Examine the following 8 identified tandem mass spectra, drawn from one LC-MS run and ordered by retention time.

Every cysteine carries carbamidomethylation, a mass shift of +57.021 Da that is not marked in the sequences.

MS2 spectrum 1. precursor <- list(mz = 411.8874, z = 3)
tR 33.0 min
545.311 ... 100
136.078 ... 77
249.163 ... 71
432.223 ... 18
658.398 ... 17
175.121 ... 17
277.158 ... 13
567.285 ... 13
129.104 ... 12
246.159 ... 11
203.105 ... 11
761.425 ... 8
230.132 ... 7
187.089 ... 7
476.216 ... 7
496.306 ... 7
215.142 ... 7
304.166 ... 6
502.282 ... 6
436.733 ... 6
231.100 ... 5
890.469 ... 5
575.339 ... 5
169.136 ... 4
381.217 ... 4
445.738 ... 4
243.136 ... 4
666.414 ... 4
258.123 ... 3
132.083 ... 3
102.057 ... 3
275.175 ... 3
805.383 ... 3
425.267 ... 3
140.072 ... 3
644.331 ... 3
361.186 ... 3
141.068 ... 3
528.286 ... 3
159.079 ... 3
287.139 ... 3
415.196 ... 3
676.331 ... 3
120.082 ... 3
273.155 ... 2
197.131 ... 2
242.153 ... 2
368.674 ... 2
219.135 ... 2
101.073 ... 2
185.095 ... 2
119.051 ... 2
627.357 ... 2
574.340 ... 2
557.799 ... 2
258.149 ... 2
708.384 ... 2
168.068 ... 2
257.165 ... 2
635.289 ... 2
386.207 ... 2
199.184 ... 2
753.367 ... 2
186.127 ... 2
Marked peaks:
175.12 y1 +R
304.17 y2 +E
761.43 y6
381.22 y6(2+)
890.47 y7 +E
445.74 y7(2+)
502.28 y8(2+) +I
231.10 b2 +TE
287.14 y2-17
436.73 y7-18(2+)
557.80 y9-18(2+)
203.11 a2
102.06 imm. E
Plausible peptides:
* TEIESELKER [0.90]
Mass error: +12.6 ppm
Apparently also in the isolation window: ADLKESIDDAR, charge 3, m/z 411.55; its peaks: y2 246.16, y3 361.19, y4 476.22, b6 644.33, y6 676.33, y7 805.38

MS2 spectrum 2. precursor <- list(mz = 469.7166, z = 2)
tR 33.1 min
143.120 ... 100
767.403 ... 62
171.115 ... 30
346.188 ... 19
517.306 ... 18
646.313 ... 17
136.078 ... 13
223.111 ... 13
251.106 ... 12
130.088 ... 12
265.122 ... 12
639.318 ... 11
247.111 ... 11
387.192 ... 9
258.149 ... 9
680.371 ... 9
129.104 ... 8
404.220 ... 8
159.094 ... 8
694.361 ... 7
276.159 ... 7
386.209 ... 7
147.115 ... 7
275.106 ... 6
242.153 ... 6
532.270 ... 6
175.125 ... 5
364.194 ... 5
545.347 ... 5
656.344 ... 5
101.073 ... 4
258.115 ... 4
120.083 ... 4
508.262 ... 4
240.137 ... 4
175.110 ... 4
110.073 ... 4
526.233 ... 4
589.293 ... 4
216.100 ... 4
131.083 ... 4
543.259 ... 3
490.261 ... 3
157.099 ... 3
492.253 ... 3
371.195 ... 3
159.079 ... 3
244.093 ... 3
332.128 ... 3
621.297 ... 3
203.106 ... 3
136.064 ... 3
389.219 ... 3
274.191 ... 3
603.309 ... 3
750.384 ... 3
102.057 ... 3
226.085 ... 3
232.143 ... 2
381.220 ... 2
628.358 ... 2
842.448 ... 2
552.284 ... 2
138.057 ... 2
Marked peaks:
346.19 y3 +GNR
532.27 y4 +W
589.29 y5 +G
646.31 y6 +G
275.11 b2-18
332.13 b3-18
102.06 a1
265.12 a2
136.08 imm. Y
159.09 imm. W
Plausible peptides:
* EYGGWGNR [0.98]
Mass error: +15.3 ppm

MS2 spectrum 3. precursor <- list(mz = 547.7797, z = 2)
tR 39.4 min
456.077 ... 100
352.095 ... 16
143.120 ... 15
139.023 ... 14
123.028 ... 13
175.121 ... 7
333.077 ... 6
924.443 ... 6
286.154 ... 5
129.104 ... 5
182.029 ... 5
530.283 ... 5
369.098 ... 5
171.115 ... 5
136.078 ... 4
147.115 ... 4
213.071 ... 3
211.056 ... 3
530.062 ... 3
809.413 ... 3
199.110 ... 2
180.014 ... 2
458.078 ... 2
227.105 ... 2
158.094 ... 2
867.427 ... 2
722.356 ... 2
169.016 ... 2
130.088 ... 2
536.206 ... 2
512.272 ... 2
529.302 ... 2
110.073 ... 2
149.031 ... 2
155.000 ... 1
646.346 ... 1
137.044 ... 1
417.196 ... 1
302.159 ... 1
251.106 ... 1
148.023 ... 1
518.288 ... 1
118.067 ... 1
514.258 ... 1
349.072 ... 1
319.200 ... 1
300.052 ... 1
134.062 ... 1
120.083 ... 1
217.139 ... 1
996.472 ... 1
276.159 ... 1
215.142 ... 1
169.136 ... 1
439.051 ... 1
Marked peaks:
147.12 y1 +K
276.16 y2 +E
518.29 y4 +EI
646.35 y5 +Q
809.41 y6 +Y
924.44 y7 +D
171.12 b2 +GL
129.10 y1-18
130.09 y1-17
143.12 a2
136.08 imm. Y
Plausible peptides:
* GLDYQEIEK [0.90]
Mass error: +14.3 ppm

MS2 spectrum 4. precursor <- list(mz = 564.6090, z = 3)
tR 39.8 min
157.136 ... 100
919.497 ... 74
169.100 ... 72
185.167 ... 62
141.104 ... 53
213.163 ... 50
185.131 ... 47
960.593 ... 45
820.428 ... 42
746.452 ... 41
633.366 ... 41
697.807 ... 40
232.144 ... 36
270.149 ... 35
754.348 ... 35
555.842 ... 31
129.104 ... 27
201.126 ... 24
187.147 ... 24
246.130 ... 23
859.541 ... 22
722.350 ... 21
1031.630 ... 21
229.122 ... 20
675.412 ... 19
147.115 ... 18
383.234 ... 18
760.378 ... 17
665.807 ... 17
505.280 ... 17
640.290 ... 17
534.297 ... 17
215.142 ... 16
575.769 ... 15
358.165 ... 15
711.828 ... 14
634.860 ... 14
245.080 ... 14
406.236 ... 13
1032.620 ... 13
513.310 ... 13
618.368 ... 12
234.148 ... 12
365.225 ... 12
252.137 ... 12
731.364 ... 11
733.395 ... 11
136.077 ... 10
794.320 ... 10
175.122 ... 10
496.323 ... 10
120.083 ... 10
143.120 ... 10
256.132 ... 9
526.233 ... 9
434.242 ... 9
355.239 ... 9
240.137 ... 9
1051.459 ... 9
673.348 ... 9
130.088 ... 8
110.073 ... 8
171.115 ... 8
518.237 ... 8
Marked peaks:
175.12 y1 +R
232.14 y2 +G
518.24 y5 +NGD
794.32 y7 +EM(ox)
1051.46 y9 +EK
526.23 y9(2+)
575.77 y10(2+) +V
640.29 y11(2+) +E
697.81 y12(2+) +D
754.35 y13(2+) +I
185.13 b2 +AI
665.81 y12-64(2+)
722.35 y13-64(2+)
157.14 a2
358.17 int IDE
Plausible peptides:
* AIIDEVEKEM(ox)NGDGR [0.99]
Mass error: +13.0 ppm

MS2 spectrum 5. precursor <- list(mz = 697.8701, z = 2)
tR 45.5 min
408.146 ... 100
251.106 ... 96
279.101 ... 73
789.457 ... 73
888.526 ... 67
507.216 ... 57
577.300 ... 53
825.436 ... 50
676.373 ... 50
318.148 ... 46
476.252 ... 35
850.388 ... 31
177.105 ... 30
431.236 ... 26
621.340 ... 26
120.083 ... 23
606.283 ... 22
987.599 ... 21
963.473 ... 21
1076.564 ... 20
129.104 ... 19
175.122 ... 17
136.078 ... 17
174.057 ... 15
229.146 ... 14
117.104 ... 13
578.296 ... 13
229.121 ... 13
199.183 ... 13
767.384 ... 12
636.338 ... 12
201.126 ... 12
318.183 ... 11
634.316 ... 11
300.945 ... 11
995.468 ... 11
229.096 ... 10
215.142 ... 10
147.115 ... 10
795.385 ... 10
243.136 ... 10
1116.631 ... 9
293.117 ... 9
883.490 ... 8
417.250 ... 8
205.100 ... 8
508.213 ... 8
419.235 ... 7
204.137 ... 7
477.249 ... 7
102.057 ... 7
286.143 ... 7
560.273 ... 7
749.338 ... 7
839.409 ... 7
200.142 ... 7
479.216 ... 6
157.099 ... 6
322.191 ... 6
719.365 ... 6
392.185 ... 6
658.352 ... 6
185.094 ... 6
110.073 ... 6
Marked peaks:
147.12 y1 +K
204.14 y2 +G
318.18 y3 +N
419.24 y4 +T
476.25 y5 +G
577.30 y6 +T
676.37 y7 +V
789.46 y8 +I
888.53 y9 +V
987.60 y10 +V
1116.63 y11 +E
279.10 b2 +DY
408.15 b3 +E
507.22 b4 +V
606.28 b5 +V
719.37 b6 +I
129.10 y1-18
560.27 y6-17
658.35 y7-18
251.11 a2
201.13 int VT
229.12 int EV
293.12 int YE
392.19 int YEV
102.06 imm. E
136.08 imm. Y
Plausible peptides:
* DYEVVIVTGTNGK [0.99]
Mass error: +12.0 ppm

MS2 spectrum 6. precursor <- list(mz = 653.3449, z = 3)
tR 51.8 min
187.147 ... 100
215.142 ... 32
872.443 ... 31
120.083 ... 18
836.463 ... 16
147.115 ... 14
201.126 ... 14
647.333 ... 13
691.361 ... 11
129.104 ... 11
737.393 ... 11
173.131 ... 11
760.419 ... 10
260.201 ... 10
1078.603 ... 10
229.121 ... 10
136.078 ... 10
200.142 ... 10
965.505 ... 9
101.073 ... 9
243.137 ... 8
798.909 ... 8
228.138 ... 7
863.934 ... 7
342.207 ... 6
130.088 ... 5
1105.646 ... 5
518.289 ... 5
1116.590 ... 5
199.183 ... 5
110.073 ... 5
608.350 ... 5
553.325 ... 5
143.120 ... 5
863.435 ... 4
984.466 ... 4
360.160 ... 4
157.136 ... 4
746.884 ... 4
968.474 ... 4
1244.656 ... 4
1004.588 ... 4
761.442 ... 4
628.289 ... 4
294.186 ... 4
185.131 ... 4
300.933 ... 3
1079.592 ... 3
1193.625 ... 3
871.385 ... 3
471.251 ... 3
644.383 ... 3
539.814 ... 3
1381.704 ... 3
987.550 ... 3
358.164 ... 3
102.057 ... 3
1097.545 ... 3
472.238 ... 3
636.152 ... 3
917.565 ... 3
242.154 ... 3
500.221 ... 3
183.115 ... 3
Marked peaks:
147.12 y1 +K
260.20 y2 +L
518.29 y4 +EE
647.33 y5 +E
760.42 y6 +I
987.55 y8 +NL
1116.59 y9 +E
1244.66 y10 +Q
1381.70 y11 +H
691.36 y11(2+)
798.91 y13(2+) +SQ
872.44 y14(2+) +F
215.14 b2 +TL
129.10 y1-18
130.09 y1-17
746.88 y12-17(2+)
863.44 y14-18(2+)
863.93 y14-17(2+)
187.15 a2
200.14 int NL-28
228.14 int NL
243.14 int IE
101.07 imm. Q
102.06 imm. E
110.07 imm. H
120.08 imm. F
Plausible peptides:
* TLFSQHQENLIEEELK [0.99]
Mass error: +17.1 ppm
Apparently also in the isolation window: LDLEVEANYIK, charge 2, m/z 653.86; its peaks: b2 229.12, b3 342.21, b4 471.25, y5 608.35, y6 737.39, y7 836.46, y8 965.51, y10 1193.63

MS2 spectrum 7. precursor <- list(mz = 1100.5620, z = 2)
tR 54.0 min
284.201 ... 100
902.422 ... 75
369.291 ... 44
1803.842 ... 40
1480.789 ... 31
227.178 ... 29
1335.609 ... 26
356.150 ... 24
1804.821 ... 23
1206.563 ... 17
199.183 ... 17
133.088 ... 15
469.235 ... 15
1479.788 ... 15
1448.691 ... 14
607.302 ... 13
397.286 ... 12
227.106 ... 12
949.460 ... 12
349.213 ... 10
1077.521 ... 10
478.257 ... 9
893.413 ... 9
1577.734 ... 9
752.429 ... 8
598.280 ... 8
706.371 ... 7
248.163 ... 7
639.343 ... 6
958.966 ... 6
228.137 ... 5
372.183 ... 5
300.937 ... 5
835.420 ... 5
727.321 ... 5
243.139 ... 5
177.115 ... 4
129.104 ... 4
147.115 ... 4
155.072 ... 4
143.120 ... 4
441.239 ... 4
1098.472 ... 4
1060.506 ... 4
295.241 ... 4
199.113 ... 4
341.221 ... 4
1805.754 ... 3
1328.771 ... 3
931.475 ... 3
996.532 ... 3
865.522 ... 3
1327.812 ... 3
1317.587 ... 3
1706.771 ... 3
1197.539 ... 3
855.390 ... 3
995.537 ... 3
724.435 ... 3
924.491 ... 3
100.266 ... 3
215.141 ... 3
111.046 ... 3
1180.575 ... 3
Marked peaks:
147.12 y1 +K
248.16 y2 +T
349.21 y3 +T
478.26 y4 +E
607.30 y5 +E
706.37 y6 +V
835.42 y7 +E
949.46 y8 +N
1077.52 y9 +Q
1206.56 y10 +E
1335.61 y11 +E
1448.69 y12 +I
1577.73 y13 +E
1706.77 y14 +E
1803.84 y15 +P
902.42 y15(2+)
958.97 y16(2+) +L
227.18 b2 +LL
284.20 b3 +G
397.29 b4 +L
752.43 b7 +PEE
865.52 b8 +I
129.10 y1-18
1317.59 y11-18
893.41 y15-18(2+)
199.18 a2
369.29 a4
724.44 a7
215.14 int EI-28
227.11 int PE
243.14 int EI
356.15 int PEE
372.18 int EEI
469.24 int LPEE
598.28 int PEEIE
727.32 int PEEIEE
Plausible peptides:
* LLGLPEEIEEQNEVEETTK [0.99]
Mass error: +13.6 ppm

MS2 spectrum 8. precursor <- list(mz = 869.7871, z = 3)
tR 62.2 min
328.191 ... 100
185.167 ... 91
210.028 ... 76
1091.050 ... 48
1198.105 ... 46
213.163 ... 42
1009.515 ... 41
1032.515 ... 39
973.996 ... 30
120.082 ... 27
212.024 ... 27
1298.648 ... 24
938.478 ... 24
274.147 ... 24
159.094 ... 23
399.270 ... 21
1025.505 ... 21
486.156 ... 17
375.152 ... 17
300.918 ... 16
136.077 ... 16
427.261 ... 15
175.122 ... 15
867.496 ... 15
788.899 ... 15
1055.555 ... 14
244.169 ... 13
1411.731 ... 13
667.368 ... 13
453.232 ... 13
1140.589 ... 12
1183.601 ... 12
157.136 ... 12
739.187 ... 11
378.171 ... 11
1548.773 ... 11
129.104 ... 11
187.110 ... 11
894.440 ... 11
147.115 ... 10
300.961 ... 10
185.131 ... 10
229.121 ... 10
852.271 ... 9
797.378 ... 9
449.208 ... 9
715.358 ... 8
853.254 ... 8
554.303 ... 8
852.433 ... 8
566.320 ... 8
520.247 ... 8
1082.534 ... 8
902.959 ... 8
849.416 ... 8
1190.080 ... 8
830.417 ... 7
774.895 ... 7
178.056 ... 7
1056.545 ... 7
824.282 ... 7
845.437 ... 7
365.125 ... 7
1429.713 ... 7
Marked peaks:
175.12 y1 +R
453.23 y3 +FM
566.32 y4 +L
667.37 y5 +T
867.50 y7 +SL
1055.56 y9 +GM
1183.60 y10 +Q
1298.65 y11 +D
1411.73 y12 +I
1548.77 y13 +H
774.90 y13(2+)
902.96 y15(2+) +QQ
938.48 y16(2+) +A
974.00 y17(2+) +A
1009.52 y18(2+) +A
1091.05 y19(2+) +Y
1140.59 y20(2+) +V
1198.11 y21(2+) +D
213.16 b2 +VI
328.19 b3 +D
427.26 b4 +V
830.42 y14-17(2+)
894.44 y15-17(2+)
1082.53 y19-17(2+)
185.17 a2
229.12 int ID
378.17 int DVY
449.21 int DVYA
120.08 imm. F
136.08 imm. Y
Plausible peptides:
* VIDVYAAAQQHIDQGMSLTLFMR [0.99]
Mass error: +15.7 ppm

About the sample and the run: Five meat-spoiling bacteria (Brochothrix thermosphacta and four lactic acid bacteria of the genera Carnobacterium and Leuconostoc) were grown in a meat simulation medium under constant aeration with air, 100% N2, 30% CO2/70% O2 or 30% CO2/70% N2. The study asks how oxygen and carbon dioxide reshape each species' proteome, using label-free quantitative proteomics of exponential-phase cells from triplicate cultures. The sample: material: bacterial cells; medium: meat simulation medium; time: exponential growth phase. enzyme=trypsin. Instrument and fragmentation method: Q Exactive HF-X, HCD.